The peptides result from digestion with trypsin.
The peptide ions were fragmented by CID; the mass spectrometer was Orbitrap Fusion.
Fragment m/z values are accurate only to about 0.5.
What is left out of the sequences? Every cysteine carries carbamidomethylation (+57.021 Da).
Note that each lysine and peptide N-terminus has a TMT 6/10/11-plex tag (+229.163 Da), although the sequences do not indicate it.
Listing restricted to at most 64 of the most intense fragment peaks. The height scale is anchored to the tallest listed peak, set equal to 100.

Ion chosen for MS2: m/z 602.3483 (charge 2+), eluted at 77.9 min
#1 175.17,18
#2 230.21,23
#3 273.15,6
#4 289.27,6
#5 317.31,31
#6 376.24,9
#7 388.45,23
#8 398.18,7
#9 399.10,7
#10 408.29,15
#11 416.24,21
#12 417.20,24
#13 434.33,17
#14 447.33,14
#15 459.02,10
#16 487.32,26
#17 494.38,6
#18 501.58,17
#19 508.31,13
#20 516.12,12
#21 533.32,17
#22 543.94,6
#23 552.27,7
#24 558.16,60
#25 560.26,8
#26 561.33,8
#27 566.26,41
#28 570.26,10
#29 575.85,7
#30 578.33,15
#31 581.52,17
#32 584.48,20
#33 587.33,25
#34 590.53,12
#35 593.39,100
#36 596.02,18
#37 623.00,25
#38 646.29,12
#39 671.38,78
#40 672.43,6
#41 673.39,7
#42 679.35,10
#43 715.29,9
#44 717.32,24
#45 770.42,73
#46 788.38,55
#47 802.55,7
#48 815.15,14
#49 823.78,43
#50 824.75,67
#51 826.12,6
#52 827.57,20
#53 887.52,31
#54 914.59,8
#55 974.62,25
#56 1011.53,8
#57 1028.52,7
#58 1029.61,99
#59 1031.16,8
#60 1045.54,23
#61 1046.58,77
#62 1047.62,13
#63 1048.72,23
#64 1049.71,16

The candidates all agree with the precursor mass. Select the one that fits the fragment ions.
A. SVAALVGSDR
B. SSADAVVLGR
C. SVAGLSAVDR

SVAALVGSDR, labeled A.

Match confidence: very high, 99%
Peak labels: 175.17 (y1), 273.15 (y2-NH3), 289.27 (a1), 317.31 (b1), 398.18 (b2-H2O), 416.24 (b2), 417.20 (y4-NH3), 487.32 (b3), 533.32 (y5), 558.16 (b4), 593.39 (prec-H2O^2), 646.29 (y6), 671.38 (b5), 672.43 (b5+i), 717.32 (y7), 770.42 (b6), 788.38 (y8), 827.57 (b7), 887.52 (y9), 914.59 (b8), 1011.53 (b9-H2O), 1029.61 (b9)